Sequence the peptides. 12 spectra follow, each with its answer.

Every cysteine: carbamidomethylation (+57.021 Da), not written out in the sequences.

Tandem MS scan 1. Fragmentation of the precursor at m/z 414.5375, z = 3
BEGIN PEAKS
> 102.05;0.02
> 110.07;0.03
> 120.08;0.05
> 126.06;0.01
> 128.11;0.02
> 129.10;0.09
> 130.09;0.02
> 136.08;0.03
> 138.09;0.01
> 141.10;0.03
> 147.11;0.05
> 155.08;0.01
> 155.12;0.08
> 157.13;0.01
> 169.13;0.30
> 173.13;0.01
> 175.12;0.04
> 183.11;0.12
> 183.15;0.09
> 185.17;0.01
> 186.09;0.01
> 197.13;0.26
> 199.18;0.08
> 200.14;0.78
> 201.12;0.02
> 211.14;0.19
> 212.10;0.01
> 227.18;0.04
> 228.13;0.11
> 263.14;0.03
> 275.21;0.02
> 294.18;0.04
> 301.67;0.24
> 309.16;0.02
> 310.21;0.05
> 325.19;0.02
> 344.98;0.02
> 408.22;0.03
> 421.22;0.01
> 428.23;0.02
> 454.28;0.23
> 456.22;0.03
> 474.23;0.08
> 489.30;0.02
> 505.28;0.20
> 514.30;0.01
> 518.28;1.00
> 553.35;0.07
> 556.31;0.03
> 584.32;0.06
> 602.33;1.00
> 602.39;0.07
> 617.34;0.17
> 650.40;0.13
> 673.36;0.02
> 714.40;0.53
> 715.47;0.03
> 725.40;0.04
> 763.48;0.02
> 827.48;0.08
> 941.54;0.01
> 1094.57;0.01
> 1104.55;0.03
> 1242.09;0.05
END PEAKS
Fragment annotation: y3 2+ 197.13; y1-H2O 129.10; y1 147.11; imm F 120.08; y2 294.18; imm Y 136.08; imm H 110.07; y4 556.31; y1-NH3 130.09; y9 1094.57
Sequence: M[Oxidation]STNHVYVFK, good, 90%
Intensity explained: 9%
Precursor neutral mass: 1240.591 Da
Stretches of unproven order: S2-V6

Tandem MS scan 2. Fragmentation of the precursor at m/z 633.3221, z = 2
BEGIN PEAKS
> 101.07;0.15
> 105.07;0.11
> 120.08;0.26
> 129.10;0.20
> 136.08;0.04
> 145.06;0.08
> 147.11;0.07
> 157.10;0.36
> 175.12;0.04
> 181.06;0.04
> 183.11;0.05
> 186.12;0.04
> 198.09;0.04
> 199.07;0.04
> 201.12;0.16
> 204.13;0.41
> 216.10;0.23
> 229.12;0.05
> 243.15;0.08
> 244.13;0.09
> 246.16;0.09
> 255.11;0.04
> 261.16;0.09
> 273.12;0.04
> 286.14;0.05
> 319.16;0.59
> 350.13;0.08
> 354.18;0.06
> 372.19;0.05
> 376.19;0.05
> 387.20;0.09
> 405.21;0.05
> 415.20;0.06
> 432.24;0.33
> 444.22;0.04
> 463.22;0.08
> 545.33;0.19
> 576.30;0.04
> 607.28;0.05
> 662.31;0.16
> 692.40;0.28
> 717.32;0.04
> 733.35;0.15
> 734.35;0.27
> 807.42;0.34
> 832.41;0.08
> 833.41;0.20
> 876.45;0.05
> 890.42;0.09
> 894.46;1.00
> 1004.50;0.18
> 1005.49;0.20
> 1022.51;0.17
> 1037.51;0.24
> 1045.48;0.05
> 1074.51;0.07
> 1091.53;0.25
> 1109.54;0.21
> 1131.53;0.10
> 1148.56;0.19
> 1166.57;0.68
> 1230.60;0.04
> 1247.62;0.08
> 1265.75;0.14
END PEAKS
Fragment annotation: y8 894.46; y11 1166.57; y3 319.16; y2 204.13; b2 157.10; y7 807.42; y4 432.24; y6 692.40; imm F 120.08; y10-H2O 1091.53; internal SQ 216.10; y10 1109.54; a2 129.10; y9-NH3 1005.49; y5 545.33; y11-H2O 1148.56; y9-H2O 1004.50; y9 1022.51; internal ID-CO 201.12; imm Q 101.07; b3 244.13; internal SDFL 463.22; internal SDF 350.13; internal GS 145.06; y1 147.11; b4-H2O 354.18; b10-NH3 1045.48; b4 372.19; internal DFL 376.19; internal ID 229.12; internal IDG 286.14; y2-H2O 186.12; internal GSQ 273.12; internal GSQ-H2O 255.11; internal SQ-H2O 198.09
Sequence: VGSQSDFLIDGK, firm, 99%
Intensity explained: 73%
Precursor neutral mass: 1264.630 Da
Stretches of unproven order: none

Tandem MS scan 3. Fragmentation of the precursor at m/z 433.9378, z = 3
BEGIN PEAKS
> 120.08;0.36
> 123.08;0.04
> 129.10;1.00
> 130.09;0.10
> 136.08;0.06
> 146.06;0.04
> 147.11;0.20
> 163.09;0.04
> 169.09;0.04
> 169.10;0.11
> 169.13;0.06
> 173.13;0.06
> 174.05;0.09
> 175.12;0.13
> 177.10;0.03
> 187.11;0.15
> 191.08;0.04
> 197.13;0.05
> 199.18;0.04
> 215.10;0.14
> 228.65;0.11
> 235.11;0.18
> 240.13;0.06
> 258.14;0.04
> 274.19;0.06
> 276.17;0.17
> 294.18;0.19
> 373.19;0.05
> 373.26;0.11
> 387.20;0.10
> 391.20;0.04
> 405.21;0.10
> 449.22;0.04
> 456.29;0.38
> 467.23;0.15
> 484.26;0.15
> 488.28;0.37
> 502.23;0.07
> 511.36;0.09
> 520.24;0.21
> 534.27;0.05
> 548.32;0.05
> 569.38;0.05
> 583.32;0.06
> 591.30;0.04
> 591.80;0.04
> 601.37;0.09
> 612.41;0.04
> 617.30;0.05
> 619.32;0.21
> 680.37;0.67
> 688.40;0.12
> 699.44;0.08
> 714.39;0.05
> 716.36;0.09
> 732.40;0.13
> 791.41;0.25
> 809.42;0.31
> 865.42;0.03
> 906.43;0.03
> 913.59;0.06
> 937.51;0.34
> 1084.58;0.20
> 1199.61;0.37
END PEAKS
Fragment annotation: y4 488.28; y1 175.12; y6 688.40; y3 373.26; b5 511.36; y5 601.37; b7 699.44; y2 274.19; b3-H2O 2+ 169.13; b6 612.41
Sequence: KLLGVTSLDVVR, good, 90%
Intensity explained: 13%
Precursor neutral mass: 1298.792 Da
Stretches of unproven order: K1-V5

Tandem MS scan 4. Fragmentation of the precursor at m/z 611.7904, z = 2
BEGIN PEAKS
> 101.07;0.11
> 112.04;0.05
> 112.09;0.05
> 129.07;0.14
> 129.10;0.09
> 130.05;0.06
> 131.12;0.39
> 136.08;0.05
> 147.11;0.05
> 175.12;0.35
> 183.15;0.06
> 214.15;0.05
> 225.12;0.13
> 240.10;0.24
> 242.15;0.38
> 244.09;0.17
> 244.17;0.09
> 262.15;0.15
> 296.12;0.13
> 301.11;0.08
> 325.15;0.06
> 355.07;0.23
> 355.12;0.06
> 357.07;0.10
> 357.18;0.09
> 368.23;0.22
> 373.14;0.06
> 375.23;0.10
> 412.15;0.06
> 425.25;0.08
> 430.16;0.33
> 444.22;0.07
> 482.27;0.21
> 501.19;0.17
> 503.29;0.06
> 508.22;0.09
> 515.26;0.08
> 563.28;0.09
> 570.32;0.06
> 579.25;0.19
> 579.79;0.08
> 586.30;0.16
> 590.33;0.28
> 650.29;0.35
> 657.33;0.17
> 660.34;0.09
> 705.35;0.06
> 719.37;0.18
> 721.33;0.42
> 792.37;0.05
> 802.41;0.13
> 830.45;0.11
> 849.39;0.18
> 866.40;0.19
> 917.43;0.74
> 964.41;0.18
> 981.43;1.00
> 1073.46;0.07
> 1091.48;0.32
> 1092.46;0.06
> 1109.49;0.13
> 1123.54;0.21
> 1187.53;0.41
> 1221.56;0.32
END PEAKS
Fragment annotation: y8 981.43; y8-CH4SO 917.43; b2 242.15; y1 175.12; y9-H2O 1091.48; y5 590.33; y7 866.40; y8-NH3 964.41; y6 719.37; y2 262.15; y7-CH4SO 802.41; b2-NH3 225.12; y9 1109.49; imm Q 101.07; y3 375.23; b3 357.18; prec-CH4SO 2+ 579.79; y4 503.29; y9-NH3 1092.46; imm R-NH3 112.09; a2 214.15
Sequence: LQDM[Oxidation]ESQLSR, firm, 99%
Intensity explained: 43%
Precursor neutral mass: 1221.566 Da
Stretches of unproven order: none

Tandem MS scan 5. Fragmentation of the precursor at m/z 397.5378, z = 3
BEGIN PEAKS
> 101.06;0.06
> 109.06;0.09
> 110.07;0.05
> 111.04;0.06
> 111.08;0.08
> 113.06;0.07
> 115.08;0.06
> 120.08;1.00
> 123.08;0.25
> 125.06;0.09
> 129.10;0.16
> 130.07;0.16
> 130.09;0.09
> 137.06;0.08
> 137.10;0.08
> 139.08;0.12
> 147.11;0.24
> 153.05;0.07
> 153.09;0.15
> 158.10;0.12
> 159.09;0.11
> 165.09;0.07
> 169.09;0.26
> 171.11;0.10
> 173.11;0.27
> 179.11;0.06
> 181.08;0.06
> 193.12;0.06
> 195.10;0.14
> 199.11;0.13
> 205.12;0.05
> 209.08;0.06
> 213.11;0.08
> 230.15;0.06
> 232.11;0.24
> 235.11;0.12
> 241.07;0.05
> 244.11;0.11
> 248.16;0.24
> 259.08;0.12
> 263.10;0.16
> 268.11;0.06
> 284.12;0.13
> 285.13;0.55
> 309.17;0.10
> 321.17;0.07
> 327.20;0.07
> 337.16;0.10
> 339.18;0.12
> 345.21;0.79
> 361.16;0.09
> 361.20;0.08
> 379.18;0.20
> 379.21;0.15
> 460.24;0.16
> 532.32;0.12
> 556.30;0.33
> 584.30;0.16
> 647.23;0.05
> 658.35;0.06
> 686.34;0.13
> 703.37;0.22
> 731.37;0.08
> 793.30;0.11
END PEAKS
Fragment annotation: imm F 120.08; y3 345.21; b2 285.13; a4 556.30; y3 2+ 173.11; y1 147.11; y2 248.16; a5 703.37; y1-H2O 129.10; y4 460.24; b4 584.30; internal FD 263.10; internal PT 199.11; internal FD-CO 235.11; imm W 159.09; internal PT-CO 171.11; y1-NH3 130.09; b5 731.37; y3-H2O 327.20; y2-H2O 230.15; imm H 110.07
Sequence: FHLWFDPTK, firm, 99%
Intensity explained: 53%
Precursor neutral mass: 1189.592 Da
Stretches of unproven order: F1-H2, L3-W4

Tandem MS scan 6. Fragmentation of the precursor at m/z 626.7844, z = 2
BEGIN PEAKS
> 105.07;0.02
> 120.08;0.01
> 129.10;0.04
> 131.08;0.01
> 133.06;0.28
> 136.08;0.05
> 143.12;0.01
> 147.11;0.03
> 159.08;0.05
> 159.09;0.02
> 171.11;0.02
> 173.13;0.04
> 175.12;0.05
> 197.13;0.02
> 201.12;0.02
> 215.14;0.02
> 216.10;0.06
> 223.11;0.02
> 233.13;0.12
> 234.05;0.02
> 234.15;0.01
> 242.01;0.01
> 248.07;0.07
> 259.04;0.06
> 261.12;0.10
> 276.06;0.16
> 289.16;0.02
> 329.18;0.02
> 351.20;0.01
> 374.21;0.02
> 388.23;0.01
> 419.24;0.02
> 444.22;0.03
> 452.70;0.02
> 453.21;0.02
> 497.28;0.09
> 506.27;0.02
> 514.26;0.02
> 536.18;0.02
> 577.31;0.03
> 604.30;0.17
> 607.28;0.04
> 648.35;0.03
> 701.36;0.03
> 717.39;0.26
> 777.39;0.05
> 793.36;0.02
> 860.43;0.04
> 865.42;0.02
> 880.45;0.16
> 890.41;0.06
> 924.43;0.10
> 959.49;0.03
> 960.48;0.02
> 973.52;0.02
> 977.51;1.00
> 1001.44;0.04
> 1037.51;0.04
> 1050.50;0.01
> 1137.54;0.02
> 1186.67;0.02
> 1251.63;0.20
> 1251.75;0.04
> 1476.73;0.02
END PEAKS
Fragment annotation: y8 977.51; y6 717.39; y5 604.30; y7 880.45; b2 276.06; internal PY-CO 233.13; internal PY 261.12; a2 248.07; y1 175.12; imm Y 136.08; internal TV-CO 173.13; y8-H2O 959.49; y8-NH3 960.48; internal PYL 374.21; internal TV 201.12; y9 1137.54; b4 536.18; y2 289.16; y3 388.23
Sequence: DCPYLDTVNR, firm, 99%
Intensity explained: 57%
Precursor neutral mass: 1251.554 Da
Stretches of unproven order: D6-T7

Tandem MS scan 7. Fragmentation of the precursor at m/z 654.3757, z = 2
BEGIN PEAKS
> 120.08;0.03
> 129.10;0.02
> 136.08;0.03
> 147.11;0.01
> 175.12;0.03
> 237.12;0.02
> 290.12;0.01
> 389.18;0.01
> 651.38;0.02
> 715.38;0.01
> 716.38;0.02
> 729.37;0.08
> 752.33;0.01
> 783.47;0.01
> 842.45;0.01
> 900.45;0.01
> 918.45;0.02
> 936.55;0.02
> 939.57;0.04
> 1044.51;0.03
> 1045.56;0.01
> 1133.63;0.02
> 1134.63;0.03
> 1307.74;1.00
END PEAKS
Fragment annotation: prec 1307.74; y8 939.57; y10-NH3 1134.63; y1 175.12; a2 129.10; b11 1133.63; y7 783.47
Sequence: GVPDRPEVALVR, good, 90%
Intensity explained: 77%
Precursor neutral mass: 1306.737 Da
Stretches of unproven order: G1-D4, P6-V11

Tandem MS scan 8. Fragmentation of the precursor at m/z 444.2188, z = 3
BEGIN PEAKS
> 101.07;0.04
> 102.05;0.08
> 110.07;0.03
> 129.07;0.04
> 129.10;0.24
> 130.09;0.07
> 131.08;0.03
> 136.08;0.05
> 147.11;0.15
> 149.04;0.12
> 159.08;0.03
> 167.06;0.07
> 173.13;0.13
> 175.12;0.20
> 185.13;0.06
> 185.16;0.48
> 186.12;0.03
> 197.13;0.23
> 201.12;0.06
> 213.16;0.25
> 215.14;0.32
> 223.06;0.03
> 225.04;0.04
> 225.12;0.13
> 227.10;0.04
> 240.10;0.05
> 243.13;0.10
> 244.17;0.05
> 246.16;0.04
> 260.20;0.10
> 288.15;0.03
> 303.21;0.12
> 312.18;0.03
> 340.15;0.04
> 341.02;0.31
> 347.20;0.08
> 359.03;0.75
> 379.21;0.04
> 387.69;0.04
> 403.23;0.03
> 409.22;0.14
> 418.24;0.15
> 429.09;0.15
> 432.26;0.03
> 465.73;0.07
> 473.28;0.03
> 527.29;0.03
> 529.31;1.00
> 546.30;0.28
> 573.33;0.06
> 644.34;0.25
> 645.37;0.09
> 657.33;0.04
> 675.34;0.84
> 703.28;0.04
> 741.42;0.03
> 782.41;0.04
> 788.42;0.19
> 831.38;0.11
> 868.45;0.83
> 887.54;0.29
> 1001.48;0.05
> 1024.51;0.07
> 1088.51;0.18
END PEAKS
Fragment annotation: a2 215.14; y1 175.12; y9 1088.51; b2-H2O 225.12; y6 831.38; b2 243.13; a1 102.05; y7 2+ 465.73; y9-CH4SO 1024.51; y8 1001.48; y5 703.28; y2 312.18; imm H 110.07
Sequence: ELSAVKDEM[Oxidation]HR, good, 90%
Intensity explained: 14%
Precursor neutral mass: 1329.635 Da
Stretches of unproven order: E1-L2, D7-M9

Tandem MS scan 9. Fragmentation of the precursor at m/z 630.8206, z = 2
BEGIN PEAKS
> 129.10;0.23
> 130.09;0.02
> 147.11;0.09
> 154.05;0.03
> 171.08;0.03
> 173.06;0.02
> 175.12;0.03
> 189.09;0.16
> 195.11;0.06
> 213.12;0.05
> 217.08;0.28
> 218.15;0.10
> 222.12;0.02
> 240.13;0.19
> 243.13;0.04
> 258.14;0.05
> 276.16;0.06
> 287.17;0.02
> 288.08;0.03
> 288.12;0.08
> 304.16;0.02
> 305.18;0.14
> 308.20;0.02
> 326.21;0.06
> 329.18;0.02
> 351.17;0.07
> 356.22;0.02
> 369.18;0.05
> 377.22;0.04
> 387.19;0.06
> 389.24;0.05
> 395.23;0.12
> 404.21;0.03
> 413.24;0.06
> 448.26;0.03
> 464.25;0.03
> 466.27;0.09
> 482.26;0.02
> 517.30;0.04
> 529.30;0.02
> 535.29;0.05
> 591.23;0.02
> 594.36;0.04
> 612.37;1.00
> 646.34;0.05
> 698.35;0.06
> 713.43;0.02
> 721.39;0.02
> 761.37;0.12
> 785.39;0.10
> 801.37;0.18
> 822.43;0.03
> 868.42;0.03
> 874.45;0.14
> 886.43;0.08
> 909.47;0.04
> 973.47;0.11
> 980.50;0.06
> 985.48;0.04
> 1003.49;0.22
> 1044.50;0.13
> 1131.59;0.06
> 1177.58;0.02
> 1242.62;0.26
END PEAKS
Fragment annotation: y1-H2O 129.10; y8 1003.49; b2-H2O 240.13; y7 874.45; y6 761.37; y1 147.11; b3 387.19; y9 1131.59; y2 276.16; y5 646.34; b3-H2O 369.18; b2 258.14; b8 985.48; y4 517.30; y3 404.21; b4-H2O 482.26; y1-NH3 130.09
Sequence: EKELDELQEK, firm, 99%
Intensity explained: 27%
Precursor neutral mass: 1259.627 Da
Stretches of unproven order: none

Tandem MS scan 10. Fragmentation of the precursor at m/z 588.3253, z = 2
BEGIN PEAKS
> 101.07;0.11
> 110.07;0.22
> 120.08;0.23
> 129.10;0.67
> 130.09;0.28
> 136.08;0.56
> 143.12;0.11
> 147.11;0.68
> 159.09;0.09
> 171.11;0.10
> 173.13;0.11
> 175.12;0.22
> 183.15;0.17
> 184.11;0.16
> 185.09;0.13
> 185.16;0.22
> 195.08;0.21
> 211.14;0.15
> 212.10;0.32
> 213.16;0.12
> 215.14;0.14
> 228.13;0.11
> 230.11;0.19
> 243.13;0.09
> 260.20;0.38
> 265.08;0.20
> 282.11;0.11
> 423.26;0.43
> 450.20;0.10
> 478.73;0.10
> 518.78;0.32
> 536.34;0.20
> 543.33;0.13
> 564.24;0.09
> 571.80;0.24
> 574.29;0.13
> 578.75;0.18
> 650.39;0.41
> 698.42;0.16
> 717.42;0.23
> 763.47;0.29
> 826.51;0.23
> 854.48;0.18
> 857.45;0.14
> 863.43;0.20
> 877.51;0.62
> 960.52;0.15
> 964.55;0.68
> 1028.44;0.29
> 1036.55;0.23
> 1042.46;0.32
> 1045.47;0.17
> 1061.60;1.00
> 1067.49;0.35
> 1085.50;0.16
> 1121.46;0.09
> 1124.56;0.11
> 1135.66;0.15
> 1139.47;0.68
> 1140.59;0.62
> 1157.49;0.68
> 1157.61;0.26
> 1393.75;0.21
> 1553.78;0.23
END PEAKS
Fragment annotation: y9 1061.60; y1 147.11; y8 964.55; y1-H2O 129.10; y7 877.51; imm Y 136.08; y3 423.26; y5 650.39; y2 260.20; b2 212.10; y6 763.47; y1-NH3 130.09; b2-NH3 195.08; y4 536.34; a2 184.11; b3-NH3 282.11
Sequence: NPSNLNLYLK, firm, 99%
Intensity explained: 42%
Precursor neutral mass: 1174.636 Da
Stretches of unproven order: none

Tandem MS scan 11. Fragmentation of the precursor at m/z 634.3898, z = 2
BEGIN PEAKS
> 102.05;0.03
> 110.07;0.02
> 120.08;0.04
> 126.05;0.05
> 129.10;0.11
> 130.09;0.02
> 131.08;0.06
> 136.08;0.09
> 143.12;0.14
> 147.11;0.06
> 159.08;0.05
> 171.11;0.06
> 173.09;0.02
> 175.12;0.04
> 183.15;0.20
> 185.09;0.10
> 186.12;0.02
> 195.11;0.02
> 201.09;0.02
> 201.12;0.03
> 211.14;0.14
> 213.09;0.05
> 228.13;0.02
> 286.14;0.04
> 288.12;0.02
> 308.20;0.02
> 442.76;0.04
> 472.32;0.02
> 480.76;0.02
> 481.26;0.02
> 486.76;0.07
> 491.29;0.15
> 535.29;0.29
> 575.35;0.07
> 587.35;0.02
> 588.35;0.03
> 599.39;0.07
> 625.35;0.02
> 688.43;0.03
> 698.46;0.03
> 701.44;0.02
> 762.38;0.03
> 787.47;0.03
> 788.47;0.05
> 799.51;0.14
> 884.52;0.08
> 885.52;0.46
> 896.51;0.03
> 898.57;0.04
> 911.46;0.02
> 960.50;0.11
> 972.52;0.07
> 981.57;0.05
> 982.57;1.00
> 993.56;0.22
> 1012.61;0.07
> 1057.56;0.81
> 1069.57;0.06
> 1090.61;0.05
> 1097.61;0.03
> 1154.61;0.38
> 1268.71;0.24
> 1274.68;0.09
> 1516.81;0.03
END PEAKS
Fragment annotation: y7 799.51; y9 1012.61; y5 599.39; y8 898.57; y1 175.12; y6 698.46
Sequence: AAINVTVPLLTR, good, 90%
Intensity explained: 6%
Precursor neutral mass: 1266.765 Da
Stretches of unproven order: A1-I3, P8-T11

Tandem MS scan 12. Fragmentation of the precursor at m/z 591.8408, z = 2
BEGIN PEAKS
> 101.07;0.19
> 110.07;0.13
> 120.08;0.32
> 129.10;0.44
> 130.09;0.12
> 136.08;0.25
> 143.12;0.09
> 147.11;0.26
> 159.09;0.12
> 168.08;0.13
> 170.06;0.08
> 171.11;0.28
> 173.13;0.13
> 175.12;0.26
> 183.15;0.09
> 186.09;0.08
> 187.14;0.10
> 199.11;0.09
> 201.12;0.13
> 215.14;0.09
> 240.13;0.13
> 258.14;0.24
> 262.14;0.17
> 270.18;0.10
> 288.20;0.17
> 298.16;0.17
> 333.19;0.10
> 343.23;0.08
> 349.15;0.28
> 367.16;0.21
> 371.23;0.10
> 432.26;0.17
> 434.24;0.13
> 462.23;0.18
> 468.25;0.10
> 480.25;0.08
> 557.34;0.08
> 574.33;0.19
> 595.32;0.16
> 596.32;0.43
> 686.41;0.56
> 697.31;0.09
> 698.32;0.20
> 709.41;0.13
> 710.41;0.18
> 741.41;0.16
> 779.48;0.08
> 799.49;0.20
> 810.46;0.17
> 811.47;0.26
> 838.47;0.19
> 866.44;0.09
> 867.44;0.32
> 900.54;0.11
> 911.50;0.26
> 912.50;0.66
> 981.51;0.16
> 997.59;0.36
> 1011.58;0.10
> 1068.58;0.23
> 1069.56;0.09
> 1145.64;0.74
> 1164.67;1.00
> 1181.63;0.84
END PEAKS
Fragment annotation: y6 686.41; y1-H2O 129.10; y9 997.59; y1 147.11; b4-NH3 367.16; y7 799.49; a1 101.07; y2 262.14; b2-H2O 168.08; y1-NH3 130.09; y8 900.54; b5-NH3 480.25; b2 186.09
Sequence: QGPTLLPTIDK, firm, 99%
Intensity explained: 21%
Precursor neutral mass: 1181.667 Da
Stretches of unproven order: Q1-G2, L6-I9

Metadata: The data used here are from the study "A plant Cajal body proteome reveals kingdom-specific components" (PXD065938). The analysed material came from Nicotiana benthamiana. The protease used was trypsin. Charge deconvolution was applied to those fragments whose charge was readable.